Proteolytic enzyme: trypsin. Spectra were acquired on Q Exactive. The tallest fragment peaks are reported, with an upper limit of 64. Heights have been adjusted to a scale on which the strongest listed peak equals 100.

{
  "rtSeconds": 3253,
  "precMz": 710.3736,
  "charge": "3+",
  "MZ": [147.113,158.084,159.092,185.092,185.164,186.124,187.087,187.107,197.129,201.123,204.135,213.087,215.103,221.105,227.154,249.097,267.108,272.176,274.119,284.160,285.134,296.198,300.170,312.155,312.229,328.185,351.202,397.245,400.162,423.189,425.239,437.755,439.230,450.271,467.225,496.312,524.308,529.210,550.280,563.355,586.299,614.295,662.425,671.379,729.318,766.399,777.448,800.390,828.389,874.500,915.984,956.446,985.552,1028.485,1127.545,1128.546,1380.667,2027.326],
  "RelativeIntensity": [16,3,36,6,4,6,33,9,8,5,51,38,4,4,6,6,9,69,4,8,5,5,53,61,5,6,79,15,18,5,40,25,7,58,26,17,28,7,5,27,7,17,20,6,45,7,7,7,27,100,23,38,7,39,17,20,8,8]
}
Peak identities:
* 874.500 = y8
* 351.202 = y3
* 272.176 = a2
* 312.155 = internal PDV
* 450.271 = y4
* 300.170 = b2
* 204.135 = y2
* 425.239 = internal PDVI
* 1028.485 = b8
* 213.087 = internal PD
* 159.092 = imm W
* 524.308 = internal PDVIV
* 563.355 = y5
* 467.225 = internal SIEH
* 437.755 = y8^2
* 662.425 = y6
* 1128.546 = b9 iso1
* 400.162 = internal HFD
* 1127.545 = b9
* 147.113 = y1
* 267.108 = internal EH
* 187.107 = y2-NH3
* 766.399 = b6
* 777.448 = y7
* 328.185 = internal DVI
* 671.379 = internal PDVIVF
* 186.124 = y2-H2O
* 185.092 = internal PD-CO
* 249.097 = internal EH-H2O
* 285.134 = internal HF
* 312.229 = internal VIV
* 201.123 = internal SI
* 274.119 = internal WS
* 215.103 = internal DV
Top hit: LWSIEHFDVQPDVIVFGK (99%)
Chemical formula: C102H149N23O27
Theoretical neutral mass: 2128.0993 Da
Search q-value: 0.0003
Observed mass: 2128.099 Da
Residues the ladder does not order: L1-W2, S3-H6, F7-D8